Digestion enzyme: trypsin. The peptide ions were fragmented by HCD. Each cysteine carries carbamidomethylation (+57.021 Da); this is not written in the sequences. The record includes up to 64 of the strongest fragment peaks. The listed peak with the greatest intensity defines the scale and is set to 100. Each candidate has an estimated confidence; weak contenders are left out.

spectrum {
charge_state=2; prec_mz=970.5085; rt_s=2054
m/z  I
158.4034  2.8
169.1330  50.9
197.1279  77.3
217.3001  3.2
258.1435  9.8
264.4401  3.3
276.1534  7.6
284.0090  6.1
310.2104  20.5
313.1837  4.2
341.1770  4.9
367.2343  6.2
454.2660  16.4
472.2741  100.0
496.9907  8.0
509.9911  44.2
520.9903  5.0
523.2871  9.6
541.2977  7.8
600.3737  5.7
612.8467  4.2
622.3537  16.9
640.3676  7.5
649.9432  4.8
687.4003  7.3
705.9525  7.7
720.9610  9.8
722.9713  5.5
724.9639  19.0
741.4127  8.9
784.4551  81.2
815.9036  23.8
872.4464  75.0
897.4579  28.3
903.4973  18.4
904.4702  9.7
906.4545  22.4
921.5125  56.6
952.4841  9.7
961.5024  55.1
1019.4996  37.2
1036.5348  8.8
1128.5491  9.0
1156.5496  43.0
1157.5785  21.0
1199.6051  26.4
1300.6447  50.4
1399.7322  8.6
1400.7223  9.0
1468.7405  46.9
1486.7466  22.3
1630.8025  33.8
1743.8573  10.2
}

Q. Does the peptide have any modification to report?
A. No modifications to list.

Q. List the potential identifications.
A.
1. PVIGSSVTYDHPSKPVEK (confidence 0.99)

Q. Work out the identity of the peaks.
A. 276.15 [y2]; 472.27 [y4]; 600.37 [y5]; 687.40 [y6]; 784.46 [y7]; 921.51 [y8]; 1036.53 [y9]; 1199.61 [y10]; 1300.64 [y11]; 1399.73 [y12]; 1486.75 [y13]; 1630.80 [y15]; 815.90 [y15²⁺]; 1743.86 [y16]; 872.45 [y16²⁺]; 197.13 [b2]; 310.21 [b3]; 367.23 [b4]; 454.27 [b5]; 541.30 [b6]; 640.37 [b7]; 741.41 [b8]; 904.47 [b9]; 1019.50 [b10]; 1156.55 [b11]; 1468.74 [b14]; 897.46 [b17²⁺]; 258.14 [y2-H2O]; 903.50 [y8-H2O]; 523.29 [b6-H2O]; 622.35 [b7-H2O]; 169.13 [a2]; 961.50 [p-H2O²⁺]; 313.18 [internal PSK]